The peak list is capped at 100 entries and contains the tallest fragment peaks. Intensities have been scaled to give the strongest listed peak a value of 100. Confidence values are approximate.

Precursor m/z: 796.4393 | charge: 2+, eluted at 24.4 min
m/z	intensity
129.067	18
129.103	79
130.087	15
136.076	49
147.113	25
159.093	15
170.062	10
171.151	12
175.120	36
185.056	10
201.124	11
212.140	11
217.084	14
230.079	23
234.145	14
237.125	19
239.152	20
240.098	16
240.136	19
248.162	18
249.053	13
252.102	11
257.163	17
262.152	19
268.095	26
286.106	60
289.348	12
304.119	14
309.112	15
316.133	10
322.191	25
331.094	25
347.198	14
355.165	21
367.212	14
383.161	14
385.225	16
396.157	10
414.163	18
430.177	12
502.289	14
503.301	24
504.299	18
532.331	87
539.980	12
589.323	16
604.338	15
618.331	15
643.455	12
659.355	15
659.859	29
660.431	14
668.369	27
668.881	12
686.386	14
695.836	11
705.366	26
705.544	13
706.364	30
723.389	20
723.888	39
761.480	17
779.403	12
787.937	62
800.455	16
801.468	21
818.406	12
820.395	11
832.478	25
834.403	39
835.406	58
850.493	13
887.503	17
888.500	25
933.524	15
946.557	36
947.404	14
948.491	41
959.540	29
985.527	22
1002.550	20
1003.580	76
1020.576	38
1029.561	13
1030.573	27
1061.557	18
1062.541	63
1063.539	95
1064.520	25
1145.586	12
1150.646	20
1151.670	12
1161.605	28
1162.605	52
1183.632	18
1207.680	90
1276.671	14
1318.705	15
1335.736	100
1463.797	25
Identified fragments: {"y1": 175.120, "y2": 322.191, "y4": 532.331, "y5": 660.431, "y6": 761.480, "y8": 946.557, "y9": 1003.580, "y9++": 502.289, "y10": 1150.646, "y11": 1207.680, "y11++": 604.338, "y12": 1335.736, "y12++": 668.369, "y13": 1463.797, "b2": 257.163, "b3": 385.225, "b5": 589.323, "y12-NH3": 1318.705, "y12-H2O++": 659.355, "y12-NH3++": 659.859, "y13-H2O++": 723.389, "y13-NH3++": 723.888, "b2-H2O": 239.152, "b2-NH3": 240.136, "b3-H2O": 367.212, "precursor-NH3++": 787.937}
Top candidate: KQQGFGGQTKPIFR
How sure: secure, 99%
Elemental formula: C72H114N22O19; Monoisotopic mass: 1590.8631 Da; Bond coverage: 11 of 13; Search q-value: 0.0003; Neutral mass: 1590.864 Da

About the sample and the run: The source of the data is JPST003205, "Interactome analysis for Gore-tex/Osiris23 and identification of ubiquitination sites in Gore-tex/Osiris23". Material from Drosophila melanogaster was analysed. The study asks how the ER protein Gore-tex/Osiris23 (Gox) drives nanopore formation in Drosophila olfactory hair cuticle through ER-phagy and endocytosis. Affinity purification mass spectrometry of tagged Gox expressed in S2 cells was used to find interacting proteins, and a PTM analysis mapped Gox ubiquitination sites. Conditions of this sample: strain: Schneider 2 (S2) cells; material: cultured cells; medium: Sf-900II serum-free medium. Digestion enzyme: trypsin.